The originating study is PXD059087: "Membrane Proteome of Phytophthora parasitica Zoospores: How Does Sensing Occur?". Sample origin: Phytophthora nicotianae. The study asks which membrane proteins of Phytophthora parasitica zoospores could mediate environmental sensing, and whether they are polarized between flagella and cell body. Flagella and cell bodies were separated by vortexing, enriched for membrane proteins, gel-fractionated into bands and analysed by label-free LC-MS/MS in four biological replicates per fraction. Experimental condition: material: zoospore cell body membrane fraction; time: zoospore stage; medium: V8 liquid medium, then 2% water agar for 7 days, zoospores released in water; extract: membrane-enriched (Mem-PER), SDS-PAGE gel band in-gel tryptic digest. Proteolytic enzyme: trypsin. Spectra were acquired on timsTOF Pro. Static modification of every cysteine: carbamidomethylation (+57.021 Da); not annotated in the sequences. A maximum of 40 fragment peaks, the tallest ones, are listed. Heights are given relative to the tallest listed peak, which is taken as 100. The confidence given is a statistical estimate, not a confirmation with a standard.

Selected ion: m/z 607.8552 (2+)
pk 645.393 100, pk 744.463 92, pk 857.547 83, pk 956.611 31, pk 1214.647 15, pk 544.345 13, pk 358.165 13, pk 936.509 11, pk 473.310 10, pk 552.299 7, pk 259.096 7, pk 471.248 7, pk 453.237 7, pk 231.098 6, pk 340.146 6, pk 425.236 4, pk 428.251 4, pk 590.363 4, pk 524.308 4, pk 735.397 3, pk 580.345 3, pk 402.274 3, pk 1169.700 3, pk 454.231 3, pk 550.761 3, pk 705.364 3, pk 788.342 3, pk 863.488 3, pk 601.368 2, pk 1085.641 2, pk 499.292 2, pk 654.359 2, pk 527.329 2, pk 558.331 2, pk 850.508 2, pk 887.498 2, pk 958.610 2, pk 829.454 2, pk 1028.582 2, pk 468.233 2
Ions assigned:
402.27 → y4
473.31 → y5 +A
544.35 → y6 +A
645.39 → y7 +T
744.46 → y8 +V
857.55 → y9 +L
956.61 → y10 +V
1085.64 → y11 +E
259.10 → b2 +EE
358.17 → b3 +V
471.25 → b4 +L
527.33 → y6-NH3
340.15 → b3-H2O
453.24 → b4-H2O
552.30 → b5-H2O
231.10 → a2
Leading candidate: EEVLVTAALAAK
Assignment confidence: 0.99
Mods: none | Molecular formula: C54H95N13O18 | Theoretical neutral mass: 1213.6918 Da | Error: +3.3 ppm | Share of listed intensity explained: 82% | Backbone bonds with an ion: 8 of 11